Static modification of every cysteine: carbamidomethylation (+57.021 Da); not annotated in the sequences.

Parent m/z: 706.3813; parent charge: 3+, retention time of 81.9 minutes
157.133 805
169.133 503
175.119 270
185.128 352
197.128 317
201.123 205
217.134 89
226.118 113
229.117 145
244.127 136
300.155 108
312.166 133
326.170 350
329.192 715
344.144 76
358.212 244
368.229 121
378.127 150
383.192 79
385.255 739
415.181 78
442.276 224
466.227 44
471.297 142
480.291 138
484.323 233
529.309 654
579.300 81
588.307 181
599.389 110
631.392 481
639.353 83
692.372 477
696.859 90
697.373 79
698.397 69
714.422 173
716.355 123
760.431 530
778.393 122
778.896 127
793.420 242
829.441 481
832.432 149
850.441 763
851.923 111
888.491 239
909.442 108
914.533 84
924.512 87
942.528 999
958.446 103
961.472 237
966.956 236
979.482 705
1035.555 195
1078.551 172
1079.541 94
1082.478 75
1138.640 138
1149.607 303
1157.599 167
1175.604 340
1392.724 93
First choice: DLDKPFLLPVEGTYSIPGR
Confidence in the match: confident
Formula: C98H153N23O29
Theoretical neutral mass: 2116.1205 Da
Precursor mass error: +0.8 ppm
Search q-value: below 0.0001
Measured neutral mass: 2116.122 Da
Peak identities: {"y1": 175.119, "y3": 329.192, "y4": 442.276, "y5": 529.309, "y6": 692.372, "y7": 793.420, "y8": 850.441, "y9": 979.482, "y10": 1078.551, "y11": 1175.604, "y11²⁺": 588.307, "b2": 229.117, "b3": 344.144, "b6": 716.355, "b7": 829.441, "b8": 942.528, "b10": 1138.640, "y3-NH3": 312.166, "y8-H2O": 832.432, "y9-H2O": 961.472, "y11-H2O": 1157.599, "y11-H2O²⁺": 579.300, "b8-H2O": 924.512, "a2": 201.123, "a8": 914.533, "PV-CO internal": 169.133, "PV internal": 197.128, "DK internal": 244.127, "PVE internal": 326.170, "PFL internal": 358.212, "PVEG internal": 383.192, "PFLL internal": 471.297}
Likely co-fragmented peptide: ALDDFYDKNFQEFVPLR, charge 3, m/z 706.35; its peaks: b2 185.128, b3 300.155, y3 385.255, b4 415.181, y4 484.323, y5 631.392, y6 760.431, y7 888.491, y8 1035.555, b9 1082.478, y9 1149.607, y11 1392.724

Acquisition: The sample was taken from Nasonia vitripennis. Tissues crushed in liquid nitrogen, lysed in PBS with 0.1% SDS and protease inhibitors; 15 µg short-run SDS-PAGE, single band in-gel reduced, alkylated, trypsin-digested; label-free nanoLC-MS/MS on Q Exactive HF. Proteins were cut into peptides with trypsin. The measurements were made on Q Exactive HF.